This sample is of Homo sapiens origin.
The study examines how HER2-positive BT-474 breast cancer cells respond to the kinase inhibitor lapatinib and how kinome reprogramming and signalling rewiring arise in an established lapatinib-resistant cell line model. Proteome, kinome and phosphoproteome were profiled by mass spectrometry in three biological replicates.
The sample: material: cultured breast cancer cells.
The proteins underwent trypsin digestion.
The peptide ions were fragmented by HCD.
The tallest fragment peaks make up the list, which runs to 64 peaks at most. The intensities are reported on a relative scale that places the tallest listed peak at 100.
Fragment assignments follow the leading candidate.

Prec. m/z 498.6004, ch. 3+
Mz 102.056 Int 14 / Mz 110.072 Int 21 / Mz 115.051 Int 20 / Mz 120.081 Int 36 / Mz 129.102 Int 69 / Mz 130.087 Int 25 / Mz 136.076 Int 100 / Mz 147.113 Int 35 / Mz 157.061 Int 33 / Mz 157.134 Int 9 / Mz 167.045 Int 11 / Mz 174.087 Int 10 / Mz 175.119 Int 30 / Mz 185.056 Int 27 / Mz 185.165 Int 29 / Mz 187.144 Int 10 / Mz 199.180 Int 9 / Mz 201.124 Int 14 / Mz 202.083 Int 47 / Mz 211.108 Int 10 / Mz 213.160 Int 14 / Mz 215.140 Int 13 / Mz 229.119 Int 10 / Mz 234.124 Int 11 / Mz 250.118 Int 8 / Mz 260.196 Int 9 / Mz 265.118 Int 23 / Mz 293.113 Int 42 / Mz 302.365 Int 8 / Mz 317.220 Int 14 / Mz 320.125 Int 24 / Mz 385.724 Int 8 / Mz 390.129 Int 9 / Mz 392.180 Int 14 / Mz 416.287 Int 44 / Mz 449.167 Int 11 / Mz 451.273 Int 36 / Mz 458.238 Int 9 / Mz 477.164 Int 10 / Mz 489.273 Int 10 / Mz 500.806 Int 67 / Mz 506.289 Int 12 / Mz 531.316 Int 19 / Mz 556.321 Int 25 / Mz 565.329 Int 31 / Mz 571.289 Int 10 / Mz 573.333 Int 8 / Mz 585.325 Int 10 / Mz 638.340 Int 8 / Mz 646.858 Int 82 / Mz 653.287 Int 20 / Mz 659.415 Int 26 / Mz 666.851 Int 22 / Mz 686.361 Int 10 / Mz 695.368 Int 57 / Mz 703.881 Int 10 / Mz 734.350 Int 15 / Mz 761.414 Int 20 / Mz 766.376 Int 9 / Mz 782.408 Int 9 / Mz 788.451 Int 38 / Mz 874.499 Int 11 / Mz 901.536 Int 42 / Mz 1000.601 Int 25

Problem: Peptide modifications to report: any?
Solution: The answer is no.

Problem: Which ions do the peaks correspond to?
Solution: immonium E (102.056); y(1)-H2O (129.102); y(1)-NH3 (130.087); immonium Y (136.076); y(1) (147.113); a(2) (174.087); b(2)-NH3 (185.056); internal VL-CO (185.165); internal EV-CO (201.124); b(2) (202.083); internal EV-H2O (211.108); internal VL (213.160); internal EV (229.119); y(2) (260.196); internal YE-CO (265.118); internal YE (293.113); y(3) (317.220); y(7)-H2O++ (385.724); internal YEV (392.180); y(4) (416.287); y(8)++ (451.273); b(4)-NH3 (477.164); y(9)++ (500.806); y(5) (531.316); y(10)-H2O++ (556.321); y(10)++ (565.329); y(11)-NH3++ (638.340); y(11)++ (646.858); y(6) (659.415); y(12)-NH3++ (695.368); y(12)++ (703.881); y(7) (788.451); y(8) (901.536); y(9) (1000.601)

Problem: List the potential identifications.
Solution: SNYEVLEKDVGLK
Match probability: 99%
Next best: none